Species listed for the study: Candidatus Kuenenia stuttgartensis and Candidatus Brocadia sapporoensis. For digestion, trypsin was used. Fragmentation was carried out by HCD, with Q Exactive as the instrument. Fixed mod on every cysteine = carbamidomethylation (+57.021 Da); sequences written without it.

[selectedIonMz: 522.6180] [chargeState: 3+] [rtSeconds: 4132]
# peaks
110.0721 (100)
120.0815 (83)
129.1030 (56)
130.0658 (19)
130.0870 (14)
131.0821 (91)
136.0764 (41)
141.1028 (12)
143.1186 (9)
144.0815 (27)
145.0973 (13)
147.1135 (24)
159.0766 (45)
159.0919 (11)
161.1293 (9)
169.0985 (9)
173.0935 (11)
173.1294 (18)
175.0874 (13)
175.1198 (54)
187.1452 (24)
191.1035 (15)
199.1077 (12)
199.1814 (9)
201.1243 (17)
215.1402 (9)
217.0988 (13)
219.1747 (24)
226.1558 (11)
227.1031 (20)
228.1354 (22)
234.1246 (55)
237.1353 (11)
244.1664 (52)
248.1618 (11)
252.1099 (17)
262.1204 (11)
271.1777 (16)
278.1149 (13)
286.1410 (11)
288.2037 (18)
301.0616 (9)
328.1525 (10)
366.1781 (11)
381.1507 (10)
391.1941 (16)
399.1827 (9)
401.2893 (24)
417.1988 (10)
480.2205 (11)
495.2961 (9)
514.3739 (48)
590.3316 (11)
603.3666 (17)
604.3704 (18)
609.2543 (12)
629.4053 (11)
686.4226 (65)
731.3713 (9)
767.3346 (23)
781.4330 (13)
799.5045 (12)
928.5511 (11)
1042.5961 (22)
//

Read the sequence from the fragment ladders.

Given a precursor m/z of 522.6180 and a charge of 3+, the neutral mass equals 1564.832 Da.

Beginning at water plus a proton (19.018), read the y ions from the C-terminus:
y1 175.1198: +156.1020 = R
y2 288.2037: +113.0839 = L/I
y3 401.2893: +113.0856 = L/I
y4 514.3739: +113.0846 = L/I
y5 629.4053: +115.0314 = D
y6 686.4226: +57.0173 = G
y7 799.5045: +113.0819 = L/I
y8 928.5511: +129.0466 = E
y9 1042.5961: +114.0450 = N
Whole peptide (MH+) minus the last y ion: 523.24 = a gap (residues unknown)

Stepping through the b ions from the N-terminus, beginning from a proton (1.007):
b2 159.0766: +158.0693 = possibly A + S, or G + T (order not shown)
b? 767.3346: +608.2580 = a gap (residues unknown)

Joining the ladders at b 159.0766 and y 1042.5961: 365.17 = a gap (residues unknown)

These singly charged ions give only part of the sequence: (158.0693 Da)(365.17 Da)NELGDLLLR. Each L may be isoleucine.

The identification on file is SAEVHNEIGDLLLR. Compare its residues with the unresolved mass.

SA accounts for the 158.0693 gap (calc. 158.069).
EVH accounts for the 365.17 gap (calc. 365.170).
Its calculated mass is 1564.821 Da, and the precursor gives 1564.832.

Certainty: 0.99
Ion assignments:
m/z 175.1198: y1
m/z 288.2037: y2
m/z 401.2893: y3
m/z 514.3739: y4
m/z 629.4053: y5
m/z 686.4226: y6
m/z 799.5045: y7
m/z 928.5511: y8
m/z 1042.5961: y9
m/z 590.3316: y10++
m/z 159.0766: b2
m/z 767.3346: b7
m/z 271.1777: y2-NH3
m/z 131.0821: a2
m/z 286.1410: internal IGD
m/z 366.1781: internal EVH
m/z 381.1507: internal HNE
m/z 480.2205: internal EVHN
m/z 110.0721: imm(H)